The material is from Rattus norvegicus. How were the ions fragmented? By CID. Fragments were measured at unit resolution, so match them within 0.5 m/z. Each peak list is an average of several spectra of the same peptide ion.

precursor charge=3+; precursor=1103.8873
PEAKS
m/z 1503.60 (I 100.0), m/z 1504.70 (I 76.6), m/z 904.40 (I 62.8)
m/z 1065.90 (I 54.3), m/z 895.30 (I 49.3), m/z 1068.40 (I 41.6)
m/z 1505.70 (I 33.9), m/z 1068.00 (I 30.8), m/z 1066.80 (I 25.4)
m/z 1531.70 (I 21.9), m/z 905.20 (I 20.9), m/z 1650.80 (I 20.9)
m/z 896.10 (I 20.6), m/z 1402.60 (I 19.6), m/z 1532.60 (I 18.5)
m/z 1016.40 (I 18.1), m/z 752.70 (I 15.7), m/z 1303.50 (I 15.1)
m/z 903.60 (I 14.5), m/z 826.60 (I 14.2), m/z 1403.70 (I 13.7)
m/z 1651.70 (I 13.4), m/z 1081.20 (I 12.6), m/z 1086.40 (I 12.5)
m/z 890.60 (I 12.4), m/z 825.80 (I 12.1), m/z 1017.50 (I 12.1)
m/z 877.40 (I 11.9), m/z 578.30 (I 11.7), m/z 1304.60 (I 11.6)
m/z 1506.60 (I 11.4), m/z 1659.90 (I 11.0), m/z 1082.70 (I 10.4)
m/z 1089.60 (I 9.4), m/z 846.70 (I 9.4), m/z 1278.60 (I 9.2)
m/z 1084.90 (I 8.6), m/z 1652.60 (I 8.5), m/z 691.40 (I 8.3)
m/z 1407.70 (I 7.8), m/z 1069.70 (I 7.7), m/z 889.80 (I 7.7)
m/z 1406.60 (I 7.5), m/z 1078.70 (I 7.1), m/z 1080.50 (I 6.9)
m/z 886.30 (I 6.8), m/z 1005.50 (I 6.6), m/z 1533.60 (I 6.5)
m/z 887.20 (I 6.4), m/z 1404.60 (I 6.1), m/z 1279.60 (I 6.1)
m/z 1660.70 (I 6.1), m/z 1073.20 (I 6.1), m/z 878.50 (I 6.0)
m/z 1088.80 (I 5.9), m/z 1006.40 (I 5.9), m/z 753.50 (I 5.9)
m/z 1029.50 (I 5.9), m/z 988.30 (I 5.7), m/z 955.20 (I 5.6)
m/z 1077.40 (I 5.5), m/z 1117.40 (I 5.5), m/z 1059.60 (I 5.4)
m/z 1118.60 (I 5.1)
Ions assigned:
578.30 y6+
691.40 y7+
877.40 y8+
1005.50 y9+
1278.60 y11+
1406.60 y13+
1503.60 y14+
752.70 y14++
1650.80 y15+
825.80 y15++
889.80 y16++
1065.90 y27+++
1117.40 b9+
1303.50 b10+
1402.60 b11+
1531.70 b12+
1659.90 b13+
904.40 b14++
886.30 b7-NH3+
1016.40 b8+ or b17++
878.50 y8+ 13C
1279.60 y11+ 13C
1304.60 b10+ 13C
1403.70 b11+ 13C
1407.70 y13+ 13C
1504.70 y14+ 13C
1651.70 y15+ 13C
Possible identities:
1. DREFQQVLTWVEKFPGAC(cam)LQWLSGSTAR [high]
Monoisotopic mass: 3308.6401 Da
Intensity explained: 54%
Backbone bonds with an ion: 13 of 27
From protein: Cytochrome P450 4A2 (Cyp4a2, P20816)
Taxon: Rattus norvegicus
Stretches of unproven order: R2-T9, G16-A17, C18-L19, S23-R28